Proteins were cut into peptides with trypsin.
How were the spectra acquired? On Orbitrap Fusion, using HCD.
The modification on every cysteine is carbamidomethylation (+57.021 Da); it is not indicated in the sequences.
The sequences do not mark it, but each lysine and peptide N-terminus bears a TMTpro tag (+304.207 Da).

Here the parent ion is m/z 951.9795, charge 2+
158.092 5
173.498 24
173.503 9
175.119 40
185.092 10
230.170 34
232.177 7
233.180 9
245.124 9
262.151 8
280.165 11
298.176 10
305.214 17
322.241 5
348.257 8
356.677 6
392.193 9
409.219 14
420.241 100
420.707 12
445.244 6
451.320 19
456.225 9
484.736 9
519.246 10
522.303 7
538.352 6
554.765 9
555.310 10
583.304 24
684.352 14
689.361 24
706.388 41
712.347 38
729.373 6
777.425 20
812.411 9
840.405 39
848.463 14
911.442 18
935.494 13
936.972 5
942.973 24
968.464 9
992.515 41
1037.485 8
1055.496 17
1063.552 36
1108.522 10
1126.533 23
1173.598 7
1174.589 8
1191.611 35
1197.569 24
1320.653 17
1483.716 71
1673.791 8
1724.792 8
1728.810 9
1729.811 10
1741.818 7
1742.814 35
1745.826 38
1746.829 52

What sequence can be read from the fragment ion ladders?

At charge 2+, a precursor m/z of 951.9795 gives a neutral mass of 1901.944 Da.

y ladder, starting at 19.018 for water plus a proton, read from the C-terminus:
y1 175.119: +156.101 = R
y2 262.151: +87.032 = S
y3 409.219: +147.068 = F
y4 522.303: +113.084 = L/I
y6 706.388: +184.085 = possibly P + S
y7 777.425: +71.037 = A
y8 848.463: +71.038 = A
y9 935.494: +87.031 = S
y10 992.515: +57.021 = G
y11 1063.552: +71.037 = A
y12 1191.611: +128.059 = Q
y13 1320.653: +129.042 = E
y14 1483.716: +163.063 = Y
The whole peptide (MH+) lies 419.24 above the last y ion, matching D with the terminal +304.21

Series: b; read from: N-terminus; start: a proton (1.007):
b1 420.241: +419.234 = D with the terminal +304.21
b2 583.304: +163.063 = Y
b3 712.347: +129.043 = E
b4 840.405: +128.058 = Q
b5 911.442: +71.037 = A
b6 968.464: +57.022 = G
b7 1055.496: +87.032 = S
b8 1126.533: +71.037 = A
b9 1197.569: +71.036 = A

Reading, N- to C-terminus: DYEQAGSAA<184.085>LFSR (unresolved stretches are given as masses). L = Leu or Ile.

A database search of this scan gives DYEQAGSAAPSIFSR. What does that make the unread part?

184.085: PS, 184.085 by calculation
The whole peptide comes to 1901.944 Da, against 1901.944 measured.

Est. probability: 99%
Annotated peaks:
158.092,y1-17
175.119,y1
185.092,internal PS
245.124,y2-17
262.151,y2
280.165,internal PSI-18
298.176,internal PSI
305.214,tag ion
392.193,y3-17
409.219,y3
420.241,b1
445.244,internal PSIF
522.303,y4
555.310,a2
583.304,b2
684.352,a3
689.361,y6-17
706.388,y6
712.347,b3
777.425,y7
812.411,a4
840.405,b4
848.463,y8
911.442,b5
935.494,y9
942.973,prec-18^2
968.464,b6
992.515,y10
1037.485,b7-18
1055.496,b7
1063.552,y11
1108.522,b8-18
1126.533,b8
1173.598,y12-18
1174.589,y12-17
1191.611,y12
1197.569,b9
1320.653,y13
1483.716,y14